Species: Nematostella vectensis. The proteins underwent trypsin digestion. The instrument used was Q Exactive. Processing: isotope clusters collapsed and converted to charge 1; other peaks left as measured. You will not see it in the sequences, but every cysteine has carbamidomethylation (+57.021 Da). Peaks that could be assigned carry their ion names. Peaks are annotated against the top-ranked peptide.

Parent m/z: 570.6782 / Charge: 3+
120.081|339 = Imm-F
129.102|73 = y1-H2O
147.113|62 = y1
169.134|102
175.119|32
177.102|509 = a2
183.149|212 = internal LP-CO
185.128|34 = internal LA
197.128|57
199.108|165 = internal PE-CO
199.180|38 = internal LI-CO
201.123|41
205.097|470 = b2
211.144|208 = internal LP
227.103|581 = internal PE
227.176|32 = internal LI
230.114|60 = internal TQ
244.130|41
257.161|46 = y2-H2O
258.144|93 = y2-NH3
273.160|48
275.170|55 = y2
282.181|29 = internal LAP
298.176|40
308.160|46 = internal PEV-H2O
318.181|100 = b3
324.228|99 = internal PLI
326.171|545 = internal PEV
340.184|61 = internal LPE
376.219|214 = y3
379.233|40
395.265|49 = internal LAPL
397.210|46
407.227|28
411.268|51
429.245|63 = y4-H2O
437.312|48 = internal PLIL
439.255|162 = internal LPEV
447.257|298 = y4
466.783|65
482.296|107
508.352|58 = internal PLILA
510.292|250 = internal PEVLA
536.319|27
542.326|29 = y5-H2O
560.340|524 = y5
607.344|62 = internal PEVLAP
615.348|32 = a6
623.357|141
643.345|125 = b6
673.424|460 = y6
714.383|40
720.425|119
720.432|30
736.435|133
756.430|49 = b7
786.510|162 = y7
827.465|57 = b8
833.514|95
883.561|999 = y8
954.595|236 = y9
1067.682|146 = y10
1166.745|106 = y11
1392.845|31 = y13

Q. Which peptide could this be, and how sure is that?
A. GFLPEVLAPLILATQK
Confidence: confident

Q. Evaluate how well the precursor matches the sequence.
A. Error in ppm: 0.0 (calculated m/z 570.6782).

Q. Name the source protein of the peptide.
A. Electron transfer flavoprotein subunit alpha (NEMVEDRAFT_v1g181047, A7RR94), residues 93 to 108.

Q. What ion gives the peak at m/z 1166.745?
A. That's y11 at m/z 1166.745, in other words the last 11 residues (VLAPLILATQK), charge 1+.

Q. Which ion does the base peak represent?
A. The ion y8 gives the peak at m/z 883.561; it corresponds to the last 8 residues (PLILATQK), charge 1+.